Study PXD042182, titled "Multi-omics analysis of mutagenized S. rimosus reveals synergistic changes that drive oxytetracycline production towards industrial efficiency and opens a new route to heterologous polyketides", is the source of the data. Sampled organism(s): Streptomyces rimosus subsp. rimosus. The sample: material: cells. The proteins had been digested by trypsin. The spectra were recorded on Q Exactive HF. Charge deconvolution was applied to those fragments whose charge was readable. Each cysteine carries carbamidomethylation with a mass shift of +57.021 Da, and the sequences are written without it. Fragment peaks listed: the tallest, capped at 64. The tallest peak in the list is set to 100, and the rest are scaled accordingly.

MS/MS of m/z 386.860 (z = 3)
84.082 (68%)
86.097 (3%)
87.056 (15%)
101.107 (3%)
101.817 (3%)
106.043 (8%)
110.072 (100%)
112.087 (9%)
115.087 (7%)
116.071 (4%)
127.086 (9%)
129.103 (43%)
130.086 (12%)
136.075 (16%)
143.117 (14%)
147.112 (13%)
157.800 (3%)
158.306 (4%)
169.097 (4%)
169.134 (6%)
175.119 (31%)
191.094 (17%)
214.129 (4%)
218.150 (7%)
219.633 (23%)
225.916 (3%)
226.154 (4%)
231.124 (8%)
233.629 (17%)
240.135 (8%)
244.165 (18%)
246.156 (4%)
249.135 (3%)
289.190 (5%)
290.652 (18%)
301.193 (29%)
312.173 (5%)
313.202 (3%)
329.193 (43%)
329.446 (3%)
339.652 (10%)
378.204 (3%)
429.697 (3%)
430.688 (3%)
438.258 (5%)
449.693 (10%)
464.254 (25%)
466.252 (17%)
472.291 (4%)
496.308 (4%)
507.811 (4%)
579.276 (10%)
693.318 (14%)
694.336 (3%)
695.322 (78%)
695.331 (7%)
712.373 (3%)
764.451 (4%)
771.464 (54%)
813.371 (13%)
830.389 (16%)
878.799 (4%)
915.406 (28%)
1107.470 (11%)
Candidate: RTAHNDYGPK (firm)
Elemental formula: C49H75N17O16 | Calculated monoisotopic mass: 1157.5578 Da | Share of listed intensity explained: 62% | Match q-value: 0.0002
Peak labels: 84.082 [K-NH3 immonium]; 87.056 [N immonium]; 101.107 [K immonium]; 110.072 [H immonium]; 112.087 [R-NH3 immonium]; 129.103 [y1-H2O]; 130.086 [y1-NH3]; 136.075 [Y immonium]; 147.112 [y1]; 226.154 [y2-H2O]; 233.629 [b4(2+)]; 244.165 [y2]; 290.652 [b5(2+)]; 329.193 [b3]; 339.652 [b6-NH3(2+)]; 429.697 [b7(2+)]; 438.258 [a4]; 449.693 [b8-NH3(2+)]; 464.254 [y4]; 466.252 [b4]; 579.276 [y5]; 693.318 [y6]; 695.322 [b6]; 915.406 [b8]